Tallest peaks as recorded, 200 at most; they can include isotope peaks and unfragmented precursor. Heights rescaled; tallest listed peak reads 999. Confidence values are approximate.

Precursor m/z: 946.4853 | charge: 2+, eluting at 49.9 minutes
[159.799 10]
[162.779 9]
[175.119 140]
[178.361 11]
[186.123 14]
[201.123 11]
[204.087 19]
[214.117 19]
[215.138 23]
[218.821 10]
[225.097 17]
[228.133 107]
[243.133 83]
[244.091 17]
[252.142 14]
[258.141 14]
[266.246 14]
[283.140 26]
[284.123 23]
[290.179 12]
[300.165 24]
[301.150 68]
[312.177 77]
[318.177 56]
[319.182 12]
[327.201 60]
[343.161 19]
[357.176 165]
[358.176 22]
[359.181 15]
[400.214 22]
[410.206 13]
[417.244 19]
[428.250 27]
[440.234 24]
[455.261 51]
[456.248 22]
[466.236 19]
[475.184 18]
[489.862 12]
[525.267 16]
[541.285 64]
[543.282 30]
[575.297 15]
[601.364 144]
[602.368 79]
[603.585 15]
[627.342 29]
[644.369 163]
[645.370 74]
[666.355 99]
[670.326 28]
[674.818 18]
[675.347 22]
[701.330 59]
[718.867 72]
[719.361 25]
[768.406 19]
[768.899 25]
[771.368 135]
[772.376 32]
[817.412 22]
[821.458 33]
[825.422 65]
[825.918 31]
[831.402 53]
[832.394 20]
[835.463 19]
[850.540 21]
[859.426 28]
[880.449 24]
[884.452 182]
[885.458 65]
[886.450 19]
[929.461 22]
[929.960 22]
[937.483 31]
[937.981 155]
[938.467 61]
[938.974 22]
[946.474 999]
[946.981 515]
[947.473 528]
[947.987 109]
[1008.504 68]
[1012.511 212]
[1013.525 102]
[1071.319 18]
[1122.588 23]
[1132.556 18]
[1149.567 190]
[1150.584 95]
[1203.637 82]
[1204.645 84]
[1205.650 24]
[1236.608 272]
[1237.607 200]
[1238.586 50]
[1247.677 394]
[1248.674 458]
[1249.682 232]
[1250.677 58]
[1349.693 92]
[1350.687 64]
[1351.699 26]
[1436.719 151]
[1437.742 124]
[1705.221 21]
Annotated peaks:
175.119,y1
186.123,NV-28 internal
201.123,SL internal
214.117,NV internal
215.138,a2
225.097,SH internal
243.133,b2
244.091,EN internal
283.140,NVS-18 internal
301.150,NVS internal
312.177,y2
343.161,ENV internal
357.176,b3
358.176,b3 13C
428.250,a4
440.234,y3
456.248,b4
466.236,LSHQ internal
525.267,b5-18
541.285,y4
543.282,b5
575.297,y9^2+
666.355,y11-18^2+
670.326,y5
675.347,y11^2+
718.867,y12^2+
768.406,y13^2+
771.368,y6
772.376,y6 13C
825.422,y14^2+
825.918,y14^2+ 13C
859.426,b15^2+
880.449,b8
884.452,y7
885.458,y7 13C
937.483,prec-18^2+
937.981,prec-17^2+
1008.504,b9
1012.511,y8
1132.556,y9-17
1149.567,y9
1204.645,b11-18
1205.650,b11-18 13C
1236.608,y10
1237.607,y10 13C
1349.693,y11
1350.687,y11 13C
1351.699,y11 13C2
1436.719,y12
Match: LENVSLSHQLTETQHR, 99%
Modified residues: none
Chemical formula: C79H130N26O28
Theoretical neutral mass: 1890.9548 Da
Mass error: +0.7 ppm
Bond coverage: 14 of 15
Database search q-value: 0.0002
Source protein: Golgin A3 (Golga3, D3ZLD5)
Position in protein: 611-626
Taxon: Rattus norvegicus

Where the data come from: Source organism: Rattus norvegicus. For digestion, trypsin was used. Run on Q Exactive, fragmented with HCD.